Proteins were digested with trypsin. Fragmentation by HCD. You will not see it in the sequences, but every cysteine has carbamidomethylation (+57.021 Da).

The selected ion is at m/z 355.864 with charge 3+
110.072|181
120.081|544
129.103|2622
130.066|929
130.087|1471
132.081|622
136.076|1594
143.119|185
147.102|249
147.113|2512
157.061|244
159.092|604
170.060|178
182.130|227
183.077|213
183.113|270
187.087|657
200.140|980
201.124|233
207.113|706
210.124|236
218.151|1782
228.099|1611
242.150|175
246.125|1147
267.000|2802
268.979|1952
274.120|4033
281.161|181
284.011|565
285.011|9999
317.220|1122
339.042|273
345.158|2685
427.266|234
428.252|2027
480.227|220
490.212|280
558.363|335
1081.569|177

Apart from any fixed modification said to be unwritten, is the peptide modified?
None to report.

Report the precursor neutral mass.
It is 1064.570 Da, since (m/z − 1.00728) × 3 gives that value.

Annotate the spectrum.
mz,ion
129.10,y1-H2O
130.09,y1-NH3
136.08,imm. Y
147.11,y1
159.09,imm. W
200.14,y2-H2O
201.12,y2-NH3
218.15,y2
242.15,int(LQ)
246.13,a2
274.12,b2
317.22,y3
345.16,b3
427.27,y4-H2O
428.25,y4-NH3
490.21,b4-H2O
558.36,y5

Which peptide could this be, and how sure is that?
SWAYLQVAK
Conf.: 99%

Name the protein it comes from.
Tumor necrosis factor ligand superfamily member 8 (TNFSF8, P32971), residues 98 to 106.